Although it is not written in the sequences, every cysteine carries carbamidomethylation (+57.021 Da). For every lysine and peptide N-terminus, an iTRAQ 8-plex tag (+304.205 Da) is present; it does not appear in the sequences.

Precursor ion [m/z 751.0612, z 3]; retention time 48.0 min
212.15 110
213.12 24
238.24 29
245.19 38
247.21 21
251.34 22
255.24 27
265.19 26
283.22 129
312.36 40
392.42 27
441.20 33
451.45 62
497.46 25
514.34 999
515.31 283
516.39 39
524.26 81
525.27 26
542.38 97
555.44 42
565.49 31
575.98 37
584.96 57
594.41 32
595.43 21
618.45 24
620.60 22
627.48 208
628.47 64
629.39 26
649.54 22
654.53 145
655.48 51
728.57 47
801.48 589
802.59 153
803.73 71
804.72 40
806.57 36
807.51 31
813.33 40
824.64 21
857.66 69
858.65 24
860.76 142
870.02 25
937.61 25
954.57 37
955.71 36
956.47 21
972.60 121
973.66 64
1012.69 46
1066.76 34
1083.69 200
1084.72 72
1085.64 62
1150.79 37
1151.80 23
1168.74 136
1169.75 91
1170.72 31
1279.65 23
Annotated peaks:
y4	514.34
y5 +L	627.48
y6 +T	728.57
y7 +E	857.66
y8 +D	972.60
y10 +PV	1168.74
y10(2+)	584.96
y11(2+) +A	620.60
b1 +S	392.42
b2 +Y	555.44
b3 +V	654.53
b4 +M(ox)	801.48
b6 +PN	1012.69
b7 +A	1083.69
b7(2+)	542.38
y8-H2O	954.57
b13-H2O(2+)	860.76
y4 M+1	515.31
y5 M+1	628.47
b3 M+1	655.48
b4 M+1	802.59
y7 M+1	858.65
y8 M+1	973.66
b7 M+1	1084.72
y10 M+1	1169.75
Peptide matches: {"SYVM(ox)PNAPVDETLPLER": "fairly high"}
PTMs: oxidation on M4
Matched intensity: 72%
Backbone bonds with an ion: 11 of 16
Source protein: Endonuclease (Endog, A6JTV7)
Protein positions: 243-259
Observed mass: 2250.162 Da
Order not fixed by the main ion series: P5-N6, P8-V9, P14-R17

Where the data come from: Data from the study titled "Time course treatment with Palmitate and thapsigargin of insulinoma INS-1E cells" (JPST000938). organism=Rattus rattus. Experimental condition: material: INS-1E insulinoma cells; strain: INS-1E. Digested with trypsin. Mass spectrometer LTQ Orbitrap Velos, fragmentation CID. Low-resolution MS/MS; allow 0.5 m/z on fragment masses.